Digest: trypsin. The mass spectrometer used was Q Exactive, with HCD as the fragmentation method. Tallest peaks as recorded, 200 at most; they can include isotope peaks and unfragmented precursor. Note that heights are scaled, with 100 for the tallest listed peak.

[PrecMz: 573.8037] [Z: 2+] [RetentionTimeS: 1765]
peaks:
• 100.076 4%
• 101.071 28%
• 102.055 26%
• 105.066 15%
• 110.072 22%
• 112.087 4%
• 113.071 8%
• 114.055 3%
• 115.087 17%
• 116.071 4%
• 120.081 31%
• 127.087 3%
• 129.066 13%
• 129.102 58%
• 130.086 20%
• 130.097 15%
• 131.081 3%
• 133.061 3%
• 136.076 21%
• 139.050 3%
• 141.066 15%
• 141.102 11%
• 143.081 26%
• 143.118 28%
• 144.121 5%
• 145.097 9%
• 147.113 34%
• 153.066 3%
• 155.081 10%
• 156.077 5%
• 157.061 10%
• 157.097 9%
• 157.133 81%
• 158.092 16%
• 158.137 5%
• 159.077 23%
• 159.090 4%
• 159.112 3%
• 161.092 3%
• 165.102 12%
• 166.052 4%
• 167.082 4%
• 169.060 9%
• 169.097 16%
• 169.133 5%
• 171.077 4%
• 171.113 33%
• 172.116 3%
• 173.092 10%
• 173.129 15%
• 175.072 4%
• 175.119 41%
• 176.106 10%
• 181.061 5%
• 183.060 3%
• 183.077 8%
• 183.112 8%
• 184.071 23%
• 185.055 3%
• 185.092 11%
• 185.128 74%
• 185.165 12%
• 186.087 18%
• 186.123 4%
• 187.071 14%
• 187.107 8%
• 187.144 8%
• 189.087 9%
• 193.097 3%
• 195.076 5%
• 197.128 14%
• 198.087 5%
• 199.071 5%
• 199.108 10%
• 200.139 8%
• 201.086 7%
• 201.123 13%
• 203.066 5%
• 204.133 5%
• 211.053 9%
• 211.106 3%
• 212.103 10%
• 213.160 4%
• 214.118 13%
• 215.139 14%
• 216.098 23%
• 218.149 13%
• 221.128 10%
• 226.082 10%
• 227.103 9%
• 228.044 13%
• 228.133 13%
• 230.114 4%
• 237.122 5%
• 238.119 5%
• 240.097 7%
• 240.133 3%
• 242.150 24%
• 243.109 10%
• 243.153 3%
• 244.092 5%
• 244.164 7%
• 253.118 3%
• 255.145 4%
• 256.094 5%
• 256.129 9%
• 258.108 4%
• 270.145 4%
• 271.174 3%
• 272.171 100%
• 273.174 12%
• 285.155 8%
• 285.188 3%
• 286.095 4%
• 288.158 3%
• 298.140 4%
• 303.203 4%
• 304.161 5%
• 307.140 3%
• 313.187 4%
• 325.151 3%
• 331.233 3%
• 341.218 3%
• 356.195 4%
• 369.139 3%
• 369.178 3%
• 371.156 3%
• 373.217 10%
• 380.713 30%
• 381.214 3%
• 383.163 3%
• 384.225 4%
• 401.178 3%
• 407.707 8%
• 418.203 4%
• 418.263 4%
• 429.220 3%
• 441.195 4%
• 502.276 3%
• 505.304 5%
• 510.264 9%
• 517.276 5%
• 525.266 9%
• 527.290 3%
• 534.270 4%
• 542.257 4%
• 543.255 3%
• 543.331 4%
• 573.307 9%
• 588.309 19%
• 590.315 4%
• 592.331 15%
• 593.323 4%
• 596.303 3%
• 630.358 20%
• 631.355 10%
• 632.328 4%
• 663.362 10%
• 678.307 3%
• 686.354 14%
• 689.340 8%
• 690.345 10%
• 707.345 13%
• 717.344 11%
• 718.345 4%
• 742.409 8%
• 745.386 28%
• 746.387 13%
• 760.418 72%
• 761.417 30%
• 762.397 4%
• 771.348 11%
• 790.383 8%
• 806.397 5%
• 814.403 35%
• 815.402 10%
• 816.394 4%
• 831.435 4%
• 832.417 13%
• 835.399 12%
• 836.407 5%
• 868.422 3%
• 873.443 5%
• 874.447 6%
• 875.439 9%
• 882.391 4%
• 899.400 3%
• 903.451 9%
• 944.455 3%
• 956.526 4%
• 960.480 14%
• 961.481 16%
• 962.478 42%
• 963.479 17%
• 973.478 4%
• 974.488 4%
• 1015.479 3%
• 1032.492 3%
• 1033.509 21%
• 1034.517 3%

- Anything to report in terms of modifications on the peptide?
  No modification to report.

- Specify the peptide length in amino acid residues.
  Residue count: 12.

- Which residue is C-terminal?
  That is lysine (K).

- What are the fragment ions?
  147.113 → y1 +K
218.149 → y2 +A
331.233 → y3 +L
418.263 → y4 +S
592.331 → y6 +SS
663.362 → y7 +A
760.418 → y8 +P
380.713 → y8²⁺
875.439 → y9 +D
962.478 → y10 +S
1033.509 → y11 +A
185.128 → b2 +IA
129.102 → y1-H2O
130.086 → y1-NH3
200.139 → y2-H2O
201.123 → y2-NH3
288.158 → y6-NH3²⁺
742.409 → y8-H2O
429.220 → y9-H2O²⁺
369.178 → b4-H2O
157.133 → a2
244.164 → a3
238.119 → int(PAS-H2O)
256.129 → int(PAS)
371.156 → int(ASDP)
158.137 → a2 iso1
381.214 → y8²⁺ iso1
761.417 → y8 iso1
963.479 → y10 iso1
1034.517 → y11 iso1

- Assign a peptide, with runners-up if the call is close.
  IASDPASSSLAK
P(correct): 99%

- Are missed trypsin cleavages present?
  None present.